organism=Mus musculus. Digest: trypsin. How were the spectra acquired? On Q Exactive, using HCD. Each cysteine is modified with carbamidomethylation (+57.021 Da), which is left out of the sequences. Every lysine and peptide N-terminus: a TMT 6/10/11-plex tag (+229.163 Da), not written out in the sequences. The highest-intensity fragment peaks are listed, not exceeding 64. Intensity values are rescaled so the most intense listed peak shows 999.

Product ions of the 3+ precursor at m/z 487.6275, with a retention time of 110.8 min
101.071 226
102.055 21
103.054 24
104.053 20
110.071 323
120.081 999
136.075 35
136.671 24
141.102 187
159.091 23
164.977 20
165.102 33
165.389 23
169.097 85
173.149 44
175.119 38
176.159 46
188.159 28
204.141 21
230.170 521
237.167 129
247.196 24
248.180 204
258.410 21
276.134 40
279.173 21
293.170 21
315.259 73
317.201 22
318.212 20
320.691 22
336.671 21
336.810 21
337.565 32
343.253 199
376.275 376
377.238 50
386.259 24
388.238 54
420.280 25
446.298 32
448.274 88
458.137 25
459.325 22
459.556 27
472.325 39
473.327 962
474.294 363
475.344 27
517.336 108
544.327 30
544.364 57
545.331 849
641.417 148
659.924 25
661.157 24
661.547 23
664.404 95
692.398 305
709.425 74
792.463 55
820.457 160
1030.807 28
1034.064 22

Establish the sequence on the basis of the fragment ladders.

Precursor record: m/z 487.6275 | charge 3+ | neutral mass 1459.861 Da.

Starting from water plus a proton (19.018), the y series reads from the C-terminus:
y1 376.275: +357.257 = K(+229.16)
y2 473.327: +97.052 = P
y3 544.364: +71.037 = A
y4 641.417: +97.053 = P
Difference between MH+ and the last y ion: 819.45 = a gap that this step does not resolve

b series, reading in from the N-terminus, initial value a proton (1.007):
b1 343.253: +342.246 = L/I with the terminal +229.16
b2 474.294: +131.041 = M
b3 545.331: +71.037 = A
b4 692.398: +147.067 = F
b5 820.457: +128.059 = Q

LMAFQPAPK matches; calculated mass 1459.863 Da. These steps cannot tell L from I.

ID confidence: confident
Peak annotations: [(101.071, "Q immonium"), (104.053, "M immonium"), (120.081, "F immonium"), (141.102, "internal PA-CO"), (169.097, "internal PA"), (230.170, "tag ion"), (237.167, "y(2)²⁺"), (276.134, "internal FQ"), (315.259, "a(1)"), (343.253, "b(1)"), (376.275, "y(1)"), (446.298, "a(2)"), (473.327, "y(2)"), (474.294, "b(2)"), (517.336, "a(3)"), (544.364, "y(3)"), (545.331, "b(3)"), (641.417, "y(4)"), (664.404, "a(4)"), (692.398, "b(4)"), (792.463, "a(5)"), (820.457, "b(5)")]